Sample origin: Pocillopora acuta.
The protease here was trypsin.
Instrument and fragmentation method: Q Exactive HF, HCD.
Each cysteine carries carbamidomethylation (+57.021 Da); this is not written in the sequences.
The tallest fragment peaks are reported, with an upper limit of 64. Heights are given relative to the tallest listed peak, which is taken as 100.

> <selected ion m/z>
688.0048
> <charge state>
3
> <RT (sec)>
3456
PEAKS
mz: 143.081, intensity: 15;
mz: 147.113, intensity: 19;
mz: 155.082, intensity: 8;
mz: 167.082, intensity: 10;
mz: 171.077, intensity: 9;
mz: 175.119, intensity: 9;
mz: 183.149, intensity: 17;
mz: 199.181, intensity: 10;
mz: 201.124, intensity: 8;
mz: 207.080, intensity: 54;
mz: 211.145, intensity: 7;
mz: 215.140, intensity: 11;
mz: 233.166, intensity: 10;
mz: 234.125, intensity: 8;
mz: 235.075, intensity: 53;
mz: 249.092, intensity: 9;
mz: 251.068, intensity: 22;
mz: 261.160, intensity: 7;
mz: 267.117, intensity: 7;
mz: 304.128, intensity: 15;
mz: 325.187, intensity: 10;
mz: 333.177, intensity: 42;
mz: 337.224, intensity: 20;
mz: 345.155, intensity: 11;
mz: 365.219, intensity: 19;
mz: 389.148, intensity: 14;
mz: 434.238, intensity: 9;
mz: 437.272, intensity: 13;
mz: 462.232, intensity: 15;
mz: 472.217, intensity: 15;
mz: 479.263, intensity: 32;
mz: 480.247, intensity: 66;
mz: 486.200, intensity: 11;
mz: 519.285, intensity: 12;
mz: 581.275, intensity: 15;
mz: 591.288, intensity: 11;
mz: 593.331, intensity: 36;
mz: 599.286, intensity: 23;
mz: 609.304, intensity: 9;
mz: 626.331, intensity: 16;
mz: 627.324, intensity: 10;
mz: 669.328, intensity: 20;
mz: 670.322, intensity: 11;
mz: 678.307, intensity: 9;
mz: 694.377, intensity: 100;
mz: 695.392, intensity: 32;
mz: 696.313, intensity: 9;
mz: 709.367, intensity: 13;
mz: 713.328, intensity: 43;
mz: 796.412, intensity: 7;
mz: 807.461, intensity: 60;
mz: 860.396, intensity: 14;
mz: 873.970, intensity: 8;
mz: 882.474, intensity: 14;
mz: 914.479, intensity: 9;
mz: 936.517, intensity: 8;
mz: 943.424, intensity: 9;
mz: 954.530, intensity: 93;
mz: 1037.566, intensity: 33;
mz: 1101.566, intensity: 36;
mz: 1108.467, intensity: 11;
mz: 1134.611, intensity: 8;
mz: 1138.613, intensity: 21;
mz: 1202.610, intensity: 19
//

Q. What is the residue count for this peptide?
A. Peptide length = 18 residues.

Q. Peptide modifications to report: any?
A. Yes, specifically oxidation on M1 and oxidation on M10.

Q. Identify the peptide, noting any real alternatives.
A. M(ox)SPGPINFTM(ox)FLTLFGEK
Certainty: firm, 99%
Other possibilities: none close

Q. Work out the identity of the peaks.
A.
694.38 y_6
954.53 y_8
480.25 y_4
807.46 y_7
207.08 a_2
235.08 b_2
713.33 b_7
333.18 y_3
1101.57 y_9
593.33 y_5
1037.57 y_9-CH4SO
479.26 int(PGPIN)
599.29 b_6
1138.61 y_10-CH4SO
147.11 y_1
365.22 int(PGPI)
1202.61 y_10
183.15 int(PI-CO)
626.33 int(PGPINF)
462.23 y_4-H2O
581.28 b_6-H2O
860.40 b_8
389.15 b_4
882.47 y_16-CH4SO++
215.14 int(LT)
486.20 b_5
233.17 int(FL-CO)
325.19 int(PIN)
249.09 int(TM(ox))
171.08 b_2-CH4SO
914.48 y_16++
936.52 y_8-H2O
155.08 int(PG)
261.16 int(FL)
211.15 int(PI)

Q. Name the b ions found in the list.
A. b2, b4, b5, b6, b7 and b8.